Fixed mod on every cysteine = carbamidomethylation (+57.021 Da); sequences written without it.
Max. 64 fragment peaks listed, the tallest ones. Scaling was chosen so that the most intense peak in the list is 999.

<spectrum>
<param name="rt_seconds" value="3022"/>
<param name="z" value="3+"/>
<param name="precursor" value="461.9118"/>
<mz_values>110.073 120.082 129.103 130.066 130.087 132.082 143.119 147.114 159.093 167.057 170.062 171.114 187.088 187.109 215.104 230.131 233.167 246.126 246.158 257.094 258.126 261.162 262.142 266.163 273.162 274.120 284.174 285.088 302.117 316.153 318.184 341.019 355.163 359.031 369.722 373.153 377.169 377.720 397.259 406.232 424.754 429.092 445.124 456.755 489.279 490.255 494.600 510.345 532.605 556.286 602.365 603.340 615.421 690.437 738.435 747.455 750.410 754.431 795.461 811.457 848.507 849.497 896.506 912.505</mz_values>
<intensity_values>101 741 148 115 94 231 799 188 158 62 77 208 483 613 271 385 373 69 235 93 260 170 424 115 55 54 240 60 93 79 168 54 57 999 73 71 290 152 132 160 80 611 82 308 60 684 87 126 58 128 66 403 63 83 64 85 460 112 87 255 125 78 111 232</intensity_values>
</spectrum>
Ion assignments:
110.073 H immonium
129.103 y1-H2O
130.087 y1-NH3
147.114 y1
159.093 W immonium
230.131 a2
258.126 b2
266.163 y2-H2O
284.174 y2
302.117 internal-GPM[Oxidation]
316.153 internal-DVT
373.153 b3
377.720 y6²⁺
397.259 y3
406.232 y7²⁺
424.754 y8-CH4SO²⁺
456.755 y8²⁺
510.345 y4
690.437 y6-CH4SO
747.455 y7-CH4SO
754.431 y6
811.457 y7
848.507 y8-CH4SO
912.505 y8
Interpretation: AWDVTGPM[Oxidation]LLHK, confident
Chemical formula: C63H98N16O17S
Intensity explained: 28%
Backbone bonds with an ion: 9 of 11
Organism: Homo sapiens
Observed mass: 1382.714 Da
Order not shown by the fragments: A1-W2, P7-M8

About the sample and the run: The sample was taken from Homo sapiens. Peptides were generated by digestion with trypsin. The experiment used HCD for fragmentation.